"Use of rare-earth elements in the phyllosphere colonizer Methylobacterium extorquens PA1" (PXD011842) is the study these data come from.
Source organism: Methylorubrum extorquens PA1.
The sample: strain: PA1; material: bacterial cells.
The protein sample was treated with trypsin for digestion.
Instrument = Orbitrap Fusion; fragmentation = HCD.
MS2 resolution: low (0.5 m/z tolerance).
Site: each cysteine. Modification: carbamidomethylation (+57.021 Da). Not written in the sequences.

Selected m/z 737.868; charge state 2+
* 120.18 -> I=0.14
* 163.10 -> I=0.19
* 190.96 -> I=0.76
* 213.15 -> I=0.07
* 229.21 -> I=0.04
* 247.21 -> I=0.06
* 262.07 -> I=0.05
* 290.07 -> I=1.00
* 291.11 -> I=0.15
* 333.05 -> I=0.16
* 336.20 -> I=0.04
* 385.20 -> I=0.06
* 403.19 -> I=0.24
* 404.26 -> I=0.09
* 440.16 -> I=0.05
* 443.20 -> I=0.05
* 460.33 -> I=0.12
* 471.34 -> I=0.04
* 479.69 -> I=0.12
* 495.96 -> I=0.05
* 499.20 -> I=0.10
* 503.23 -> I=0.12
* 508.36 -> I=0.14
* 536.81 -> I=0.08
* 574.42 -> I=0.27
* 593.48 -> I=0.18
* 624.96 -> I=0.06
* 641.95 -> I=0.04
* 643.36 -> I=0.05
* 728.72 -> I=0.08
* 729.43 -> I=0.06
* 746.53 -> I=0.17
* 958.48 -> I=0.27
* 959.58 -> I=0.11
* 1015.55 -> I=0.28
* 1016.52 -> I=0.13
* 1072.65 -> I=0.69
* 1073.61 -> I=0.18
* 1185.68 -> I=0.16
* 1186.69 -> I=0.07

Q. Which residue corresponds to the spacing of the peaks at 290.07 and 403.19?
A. A gap of 113.12 fits leucine or isoleucine (L/I), residue mass 113.08.

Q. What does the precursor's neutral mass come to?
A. The value is 1473.721 Da, the product of (m/z − 1.00728) and 2.

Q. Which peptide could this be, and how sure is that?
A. [+43.0058]-FVIGGPDGDAGLTGR 0.85; or something else 0.15

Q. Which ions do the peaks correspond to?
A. 120.18 -> immonium F, 163.10 -> a1, 190.96 -> b1, 262.07 -> a2, 290.07 -> b2, 333.05 -> y3, 336.20 -> y7-H2O++, 385.20 -> b3-H2O, 403.19 -> b3, 404.26 -> b3 isotope, 443.20 -> b4-NH3, 460.33 -> b4, 479.69 -> y10++, 499.20 -> b5-H2O or y11-H2O++, 503.23 -> y5, 508.36 -> y11++, 536.81 -> y12++, 574.42 -> y6, 593.48 -> y13++, 728.72 -> precursor-H2O++, 746.53 -> y8, 958.48 -> y10, 959.58 -> y10 isotope, 1015.55 -> y11, 1016.52 -> y11 isotope, 1072.65 -> y12, 1073.61 -> y12 isotope, 1185.68 -> y13, 1186.69 -> y13 isotope